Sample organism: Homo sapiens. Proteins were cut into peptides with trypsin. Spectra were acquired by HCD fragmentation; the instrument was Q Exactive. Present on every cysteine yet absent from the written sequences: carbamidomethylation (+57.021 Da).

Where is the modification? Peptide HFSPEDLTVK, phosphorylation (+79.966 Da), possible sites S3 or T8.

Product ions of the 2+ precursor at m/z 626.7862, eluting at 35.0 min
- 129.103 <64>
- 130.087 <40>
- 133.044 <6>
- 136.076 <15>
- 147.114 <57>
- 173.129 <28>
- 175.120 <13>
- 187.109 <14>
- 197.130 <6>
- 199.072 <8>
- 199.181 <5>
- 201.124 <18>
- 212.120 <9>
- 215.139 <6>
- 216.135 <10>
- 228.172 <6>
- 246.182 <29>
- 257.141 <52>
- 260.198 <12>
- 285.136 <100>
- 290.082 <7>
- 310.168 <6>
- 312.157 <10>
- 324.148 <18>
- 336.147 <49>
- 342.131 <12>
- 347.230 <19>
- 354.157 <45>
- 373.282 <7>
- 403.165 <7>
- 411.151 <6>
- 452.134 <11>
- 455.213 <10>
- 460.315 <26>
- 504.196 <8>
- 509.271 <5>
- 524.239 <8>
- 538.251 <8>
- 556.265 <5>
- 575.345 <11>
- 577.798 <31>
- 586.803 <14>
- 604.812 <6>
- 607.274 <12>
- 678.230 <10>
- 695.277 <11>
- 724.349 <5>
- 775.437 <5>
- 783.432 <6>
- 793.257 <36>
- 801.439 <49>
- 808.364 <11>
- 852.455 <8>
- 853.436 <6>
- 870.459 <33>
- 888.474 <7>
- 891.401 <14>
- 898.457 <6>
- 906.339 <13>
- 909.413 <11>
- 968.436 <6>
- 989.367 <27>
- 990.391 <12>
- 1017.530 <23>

The assignment to S3 agrees with y4 at 460.315, b6 at 793.257 and y7 at 801.439, while the assignment to T8 does not. With the modification at S3, the peptide reads HFS(ph)PEDLTVK.

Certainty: secure
Assignments: 129.10 = y1-H2O, 130.09 = y1-NH3, 147.11 = y1, 173.13 = TV-CO internal, 197.13 = LT-H2O internal, 201.12 = TV internal, 215.14 = LT internal, 228.17 = y2-H2O, 246.18 = y2, 257.14 = a2, 285.14 = b2, 342.13 = PED internal, 347.23 = y3, 354.16 = b3-H3PO4, 452.13 = b3, 455.21 = b8-H3PO4^2+, 460.32 = y4, 504.20 = b8^2+, 509.27 = y9-H3PO4^2+, 556.27 = PEDLT internal, 575.35 = y5, 577.80 = prec-H3PO4^2+, 678.23 = b5, 695.28 = b6-H3PO4, 783.43 = y7-H2O, 793.26 = b6, 801.44 = y7, 808.36 = b7-H3PO4, 870.46 = y8-H3PO4, 906.34 = b7, 909.41 = b8-H3PO4, 968.44 = y8, 1017.53 = y9-H3PO4